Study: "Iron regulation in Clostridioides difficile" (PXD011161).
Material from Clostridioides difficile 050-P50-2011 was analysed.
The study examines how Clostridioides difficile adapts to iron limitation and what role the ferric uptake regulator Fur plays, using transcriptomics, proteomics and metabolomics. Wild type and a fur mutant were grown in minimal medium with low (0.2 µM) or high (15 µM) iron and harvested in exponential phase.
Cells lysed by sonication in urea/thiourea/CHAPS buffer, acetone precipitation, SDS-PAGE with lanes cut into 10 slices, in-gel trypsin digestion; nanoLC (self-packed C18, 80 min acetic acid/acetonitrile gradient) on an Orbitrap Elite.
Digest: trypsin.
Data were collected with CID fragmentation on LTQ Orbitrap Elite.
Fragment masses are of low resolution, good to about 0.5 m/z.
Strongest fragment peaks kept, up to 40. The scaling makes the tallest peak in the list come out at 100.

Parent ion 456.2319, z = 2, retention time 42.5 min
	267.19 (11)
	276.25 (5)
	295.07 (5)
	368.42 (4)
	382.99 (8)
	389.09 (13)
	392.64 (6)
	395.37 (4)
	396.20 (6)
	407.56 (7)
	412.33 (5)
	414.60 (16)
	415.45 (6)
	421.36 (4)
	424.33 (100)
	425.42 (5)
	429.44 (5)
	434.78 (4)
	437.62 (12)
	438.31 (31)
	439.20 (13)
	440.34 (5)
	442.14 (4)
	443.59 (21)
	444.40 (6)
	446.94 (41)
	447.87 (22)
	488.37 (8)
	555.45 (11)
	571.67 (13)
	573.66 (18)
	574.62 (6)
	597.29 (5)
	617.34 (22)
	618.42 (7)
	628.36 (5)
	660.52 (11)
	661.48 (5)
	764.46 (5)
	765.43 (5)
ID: M(ox)FEVLEK
Confidence: 99%
PTMs: oxidation on M1 | Calculated monoisotopic mass: 910.4470 Da | Explained intensity: 47% | Bond coverage: 5 of 6 | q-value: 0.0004
Identified fragments: 267.19 (a2+), 276.25 (y2+), 295.07 (b2+), 382.99 (y6++), 389.09 (y3+), 396.20 (a3+), 424.33 (b3+), 425.42 (b3+ iso1), 446.94 (precursor-H2O++), 488.37 (y4+), 617.34 (y5+), 764.46 (y6+)